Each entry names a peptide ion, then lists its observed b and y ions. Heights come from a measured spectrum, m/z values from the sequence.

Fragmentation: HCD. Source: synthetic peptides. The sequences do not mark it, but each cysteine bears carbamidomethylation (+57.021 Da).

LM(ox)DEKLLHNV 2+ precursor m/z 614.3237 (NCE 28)
118.086 / 13 y(1)
232.129 / 49 y(2)
261.127 / 39 b(2)
369.188 / 43 y(3)
498.763 / 56 b(8)^2
555.784 / 100 b(9)^2
557.782 / 52 y(9)^2
859.459 / 36 b(7)
967.521 / 77 y(8)
996.518 / 33 b(8)

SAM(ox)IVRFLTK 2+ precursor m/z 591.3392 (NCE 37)
147.113 / 81 y(1)
159.076 / 73 b(2)
248.160 / 87 y(2)
306.112 / 51 b(3)
337.686 / 26 b(6)^2
361.245 / 10 y(3)
382.245 / 2 y(6)^2
411.221 / 7 b(7)^2
419.196 / 9 b(4)
438.787 / 9 y(7)^2
508.313 / 13 y(4)
512.305 / 31 y(8)^2
547.823 / 11 y(9)^2
664.414 / 40 y(5)
674.365 / 22 b(6)
763.482 / 100 y(6)
821.434 / 29 b(7)
876.567 / 97 y(7)
934.518 / 28 b(8)
1023.602 / 16 y(8)
1035.566 / 12 b(9)

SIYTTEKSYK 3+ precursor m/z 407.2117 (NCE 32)
147.113 / 54 y(1)
199.108 / 7 y(3)^2
201.123 / 30 b(2)
310.176 / 20 y(2)
364.187 / 28 b(3)
378.200 / 20 y(6)^2
397.208 / 54 y(3)
428.724 / 38 y(7)^2
510.256 / 31 y(8)^2
525.303 / 39 y(4)
654.346 / 30 y(5)
755.393 / 100 y(6)
856.441 / 67 y(7)
1019.504 / 3 y(8)

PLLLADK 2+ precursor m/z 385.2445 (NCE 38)
147.113 / 77 y(1)
211.144 / 83 b(2)
262.140 / 84 y(2)
324.228 / 25 b(3)
333.177 / 100 y(3)
446.261 / 46 y(4)
559.345 / 36 y(5)
672.429 / 20 y(6)

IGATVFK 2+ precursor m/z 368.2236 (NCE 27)
147.113 / 10 y(1)
171.113 / 7 b(2)
283.171 / 3 y(5)^2
294.181 / 25 y(2)
393.250 / 4 y(3)
494.297 / 5 y(4)
565.334 / 11 y(5)
622.356 / 100 y(6)

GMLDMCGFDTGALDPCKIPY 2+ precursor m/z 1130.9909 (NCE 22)
189.069 / 1 b(2)
279.134 / 99 y(2)
302.153 / 1 b(3)
392.218 / 7 y(3)
417.180 / 1 b(4)
520.313 / 1 y(4)
548.221 / 4 b(5)
708.251 / 4 b(6)
765.273 / 1 b(7)
777.396 / 21 y(6)
892.423 / 7 y(7)
912.341 / 3 b(8)
922.904 / 3 y(16)^2
935.386 / 5 b(17)^2
980.418 / 1 y(17)^2
991.928 / 100 b(18)^2
1005.507 / 2 y(8)
1027.368 / 5 b(9)
1036.960 / 1 y(18)^2
1040.454 / 10 b(19)^2
1076.544 / 1 y(9)
1128.416 / 3 b(10)
1133.566 / 3 y(10)
1234.614 / 3 y(11)
1256.474 / 3 b(12)
1349.641 / 3 y(12)
1369.558 / 5 b(13)
1484.585 / 18 b(14)
1553.730 / 2 y(14)
1713.761 / 1 y(15)
1982.848 / 10 b(18)

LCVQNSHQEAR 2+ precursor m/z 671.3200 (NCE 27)
175.119 / 17 y(1)
246.156 / 58 y(2)
274.122 / 100 b(2)
373.190 / 27 b(3)
421.199 / 12 y(7)^2
485.228 / 11 y(8)^2
501.249 / 13 b(4)
503.257 / 27 y(4)
534.763 / 64 y(9)^2
614.778 / 65 y(10)^2
615.292 / 57 b(5)
640.316 / 37 y(5)
727.348 / 48 y(6)
841.391 / 73 y(7)
967.441 / 16 b(8)
969.450 / 76 y(8)
1068.518 / 85 y(9)
1096.484 / 41 b(9)

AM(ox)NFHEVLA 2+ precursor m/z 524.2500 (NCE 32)
203.139 / 39 y(2)
219.080 / 14 b(2)
302.207 / 1 y(3)
309.129 / 6 b(5)^2
333.123 / 4 b(3)
373.650 / 69 b(6)^2
423.184 / 14 b(7)^2
479.726 / 2 b(8)^2
480.191 / 3 b(4)
568.309 / 4 y(5)
617.250 / 12 b(5)
715.377 / 1 y(6)
746.293 / 70 b(6)
829.420 / 5 y(7)
845.361 / 100 b(7)
958.445 / 8 b(8)
976.456 / 2 y(8)

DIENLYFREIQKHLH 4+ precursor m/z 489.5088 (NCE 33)
136.078 / 19 y(3)^3
156.077 / 100 y(1)
203.614 / 4 y(3)^2
229.118 / 27 b(2)
269.161 / 22 y(2)
331.690 / 2 y(5)^2
358.161 / 2 b(3)
388.232 / 4 y(6)^2
403.228 / 4 y(9)^3
406.220 / 15 y(3)
457.582 / 12 y(10)^3
495.277 / 11 y(11)^3
530.804 / 9 y(8)^2
533.291 / 8 y(12)^3
534.315 / 10 y(4)
576.306 / 6 y(13)^3
604.338 / 47 y(9)^2
662.373 / 6 y(5)
685.870 / 61 y(10)^2
742.412 / 27 y(11)^2
799.434 / 8 y(12)^2
863.955 / 1 y(13)^2

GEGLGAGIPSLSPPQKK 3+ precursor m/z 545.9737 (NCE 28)
147.113 / 26 y(1)
187.071 / 36 b(2)
244.093 / 45 b(3)
357.177 / 12 b(4)
442.764 / 7 y(8)^2
491.290 / 72 y(9)^2
576.343 / 29 y(11)^2
597.372 / 21 y(5)
611.861 / 26 y(12)^2
640.372 / 100 y(13)^2
684.404 / 14 y(6)
725.425 / 56 y(15)^2
884.520 / 12 y(8)
981.573 / 84 y(9)

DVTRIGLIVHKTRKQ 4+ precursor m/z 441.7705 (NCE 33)
147.076 / 23 y(1)
215.103 / 6 b(2)
216.140 / 1 y(3)^2
236.629 / 1 b(4)^2
275.171 / 2 y(2)
330.711 / 2 y(5)^2
393.916 / 1 y(10)^3
399.241 / 22 y(6)^2
431.272 / 2 y(3)
448.775 / 11 y(7)^2
472.251 / 4 b(4)
483.644 / 3 y(12)^3
505.317 / 7 y(8)^2
517.326 / 100 y(13)^3
561.859 / 2 y(9)^2
590.370 / 6 y(10)^2
642.357 / 3 b(6)
646.912 / 2 y(11)^2
660.415 / 14 y(5)
755.441 / 2 b(7)
797.474 / 5 y(6)
896.542 / 1 y(7)

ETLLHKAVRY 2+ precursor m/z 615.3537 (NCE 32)
182.081 / 46 y(1)
231.098 / 13 b(2)
338.182 / 8 y(2)
344.182 / 19 b(3)
387.224 / 53 y(6)^2
437.251 / 7 y(3)
443.767 / 20 y(7)^2
457.266 / 2 b(4)
500.309 / 23 y(8)^2
508.288 / 46 y(4)
524.817 / 32 b(9)^2
550.832 / 14 y(9)^2
594.325 / 6 b(5)
636.383 / 78 y(5)
722.420 / 4 b(6)
773.442 / 100 y(6)
886.526 / 31 y(7)
999.610 / 12 y(8)